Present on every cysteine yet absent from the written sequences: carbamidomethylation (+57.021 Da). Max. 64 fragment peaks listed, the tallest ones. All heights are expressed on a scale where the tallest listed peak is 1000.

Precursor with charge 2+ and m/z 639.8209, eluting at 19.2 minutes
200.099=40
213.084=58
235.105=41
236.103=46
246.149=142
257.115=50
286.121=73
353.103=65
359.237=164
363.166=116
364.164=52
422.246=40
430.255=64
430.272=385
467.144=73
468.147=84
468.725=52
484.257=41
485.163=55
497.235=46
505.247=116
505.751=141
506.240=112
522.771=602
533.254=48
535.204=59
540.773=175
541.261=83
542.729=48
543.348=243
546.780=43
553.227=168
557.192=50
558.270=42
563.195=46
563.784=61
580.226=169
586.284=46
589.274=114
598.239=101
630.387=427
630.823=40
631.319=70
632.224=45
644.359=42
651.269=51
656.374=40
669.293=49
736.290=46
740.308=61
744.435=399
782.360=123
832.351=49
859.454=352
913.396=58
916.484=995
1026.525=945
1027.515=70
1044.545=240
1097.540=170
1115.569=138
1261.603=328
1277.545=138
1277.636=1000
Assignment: YAQGDNSLAIAR (near certain)
Modifications: none
Explained intensity: 56%
Backbone bonds with an ion: 9 of 11
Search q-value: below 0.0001
Neutral mass: 1277.627 Da
Annotated peaks: 235.105 [b2], 359.237 [y3], 363.166 [b3], 430.272 [y4], 522.771 [y10++], 535.204 [b5], 543.348 [y5], 630.387 [y6], 630.823 [p-H2O++], 631.319 [p-NH3++], 632.224 [b6-NH3], 736.290 [b7], 744.435 [y7], 832.351 [b8-NH3], 859.454 [y8], 916.484 [y9], 1026.525 [y10-H2O], 1027.515 [y10-NH3], 1044.545 [y10], 1097.540 [y11-H2O], 1115.569 [y11]

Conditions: The sample was digested using trypsin.